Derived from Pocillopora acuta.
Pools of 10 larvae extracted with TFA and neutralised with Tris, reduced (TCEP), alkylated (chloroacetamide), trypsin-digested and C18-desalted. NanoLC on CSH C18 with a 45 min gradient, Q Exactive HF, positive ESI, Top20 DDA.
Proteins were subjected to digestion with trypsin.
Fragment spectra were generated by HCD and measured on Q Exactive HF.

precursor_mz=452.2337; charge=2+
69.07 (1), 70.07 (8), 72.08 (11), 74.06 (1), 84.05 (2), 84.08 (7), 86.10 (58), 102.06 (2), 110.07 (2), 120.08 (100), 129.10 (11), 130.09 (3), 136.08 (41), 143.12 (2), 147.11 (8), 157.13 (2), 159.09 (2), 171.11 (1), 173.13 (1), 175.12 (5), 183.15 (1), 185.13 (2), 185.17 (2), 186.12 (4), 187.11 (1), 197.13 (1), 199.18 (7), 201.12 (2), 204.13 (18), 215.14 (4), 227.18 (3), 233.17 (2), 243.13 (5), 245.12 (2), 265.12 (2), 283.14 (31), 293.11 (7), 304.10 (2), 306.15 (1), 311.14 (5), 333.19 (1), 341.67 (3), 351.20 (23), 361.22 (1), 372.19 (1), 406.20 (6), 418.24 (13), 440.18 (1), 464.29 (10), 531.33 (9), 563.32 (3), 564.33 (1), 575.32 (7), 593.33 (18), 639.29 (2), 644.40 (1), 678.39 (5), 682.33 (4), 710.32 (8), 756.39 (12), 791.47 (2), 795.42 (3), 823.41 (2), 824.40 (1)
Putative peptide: FYELFGK - 99%
Modified residues: none | Bonds covered: 6 of 6 | Measured neutral mass: 902.453 Da
Peaks accounted for:
mz,ion
120.08,immonium F
86.10,immonium L/I
136.08,immonium Y
283.14,a2
351.20,y3
593.33,y5
204.13,y2
756.39,y6
129.10,y1-H2O
464.29,y4
147.11,y1
293.11,int YE
575.32,y5-H2O
84.08,immonium K-NH3
406.20,int YEL
243.13,int EL
311.14,b2
215.14,int EL-CO
682.33,b5-H2O
186.12,y2-H2O
130.09,y1-NH3
84.05,immonium E-H2O
102.06,immonium E
265.12,int YE-CO
440.18,b3
333.19,y3-H2O
187.11,y2-NH3